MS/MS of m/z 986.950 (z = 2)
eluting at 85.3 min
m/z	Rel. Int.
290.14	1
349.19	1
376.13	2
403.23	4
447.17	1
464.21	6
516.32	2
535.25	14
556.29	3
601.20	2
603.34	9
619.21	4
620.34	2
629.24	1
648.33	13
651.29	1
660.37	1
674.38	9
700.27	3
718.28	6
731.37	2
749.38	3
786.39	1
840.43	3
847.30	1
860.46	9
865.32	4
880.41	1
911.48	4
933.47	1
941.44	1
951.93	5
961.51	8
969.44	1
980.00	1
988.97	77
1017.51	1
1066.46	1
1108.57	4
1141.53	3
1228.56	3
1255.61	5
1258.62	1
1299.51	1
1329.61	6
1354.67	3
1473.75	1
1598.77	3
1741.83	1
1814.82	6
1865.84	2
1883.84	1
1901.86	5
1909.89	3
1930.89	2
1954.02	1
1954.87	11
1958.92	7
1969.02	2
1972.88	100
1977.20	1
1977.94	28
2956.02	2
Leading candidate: ASGC[Carbamidomethyl]AGDVM[Oxidation]FTWASLLDR 99%
Chemical formula: C84H129N23O28S2; Cleavages seen: 14 of 17; Protein: Vascular cell adhesion protein 1 isoform X1 (LOC106598299, A0A1S3QXK6); Position in protein: 73-90; Observed mass: 1971.885 Da
Ions assigned: y2 (290.14); y3 (403.23); y4 (516.32); y5 (603.34); y6 (674.38); y7 (860.46); y8 (961.51); y9 (1108.57); y10 (1255.61); y11 (1354.67); y16 (1814.82); y17 (1901.86); b4 (376.13); b5 (447.17); b7 (619.21); b8 (718.28); b9 (865.32); b12 (1299.51); y17-H2O (1883.84); b7-H2O (601.20); b8-H2O (700.27); b9-H2O (847.30); precursor (1972.88)

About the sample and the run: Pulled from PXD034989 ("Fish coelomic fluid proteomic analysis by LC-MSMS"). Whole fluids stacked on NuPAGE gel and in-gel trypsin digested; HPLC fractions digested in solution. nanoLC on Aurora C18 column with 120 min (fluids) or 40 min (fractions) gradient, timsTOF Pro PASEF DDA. The proteins had been digested by trypsin. Instrument for these spectra: timsTOF Pro.